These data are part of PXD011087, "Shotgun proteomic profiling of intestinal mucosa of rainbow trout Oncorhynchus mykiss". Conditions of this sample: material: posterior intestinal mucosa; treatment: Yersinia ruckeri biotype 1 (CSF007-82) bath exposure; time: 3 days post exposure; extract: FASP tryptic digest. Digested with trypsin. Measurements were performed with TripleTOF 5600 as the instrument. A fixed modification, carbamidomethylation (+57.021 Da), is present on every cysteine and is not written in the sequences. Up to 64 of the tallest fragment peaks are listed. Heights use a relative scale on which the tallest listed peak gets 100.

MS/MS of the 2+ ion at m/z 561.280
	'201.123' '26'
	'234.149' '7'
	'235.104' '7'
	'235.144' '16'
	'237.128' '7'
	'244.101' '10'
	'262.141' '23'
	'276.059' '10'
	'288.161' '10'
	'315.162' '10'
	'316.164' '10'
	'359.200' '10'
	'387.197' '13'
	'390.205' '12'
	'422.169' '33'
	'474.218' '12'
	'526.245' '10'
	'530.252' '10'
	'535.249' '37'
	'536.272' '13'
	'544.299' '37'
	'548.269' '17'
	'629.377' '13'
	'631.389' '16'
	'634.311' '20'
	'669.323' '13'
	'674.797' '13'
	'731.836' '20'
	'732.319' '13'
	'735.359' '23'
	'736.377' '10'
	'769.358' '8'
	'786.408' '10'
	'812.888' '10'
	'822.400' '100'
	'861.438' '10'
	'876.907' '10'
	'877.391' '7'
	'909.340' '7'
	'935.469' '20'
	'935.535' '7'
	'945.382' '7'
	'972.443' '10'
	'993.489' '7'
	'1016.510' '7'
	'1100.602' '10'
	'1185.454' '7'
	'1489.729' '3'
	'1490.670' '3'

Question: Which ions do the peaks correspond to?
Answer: 262.141 y2 +DK | 422.169 y3 +C | 535.249 y4 +L | 634.311 y5 +V | 735.359 y6 +T | 822.400 y7 +S | 935.469 y8 +I

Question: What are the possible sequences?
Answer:
#1 ADISTVLCDK (very strong, 99%)

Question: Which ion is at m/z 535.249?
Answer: That peak, m/z 535.249, is y4: the last 4 residues (LCDK), charge 1+.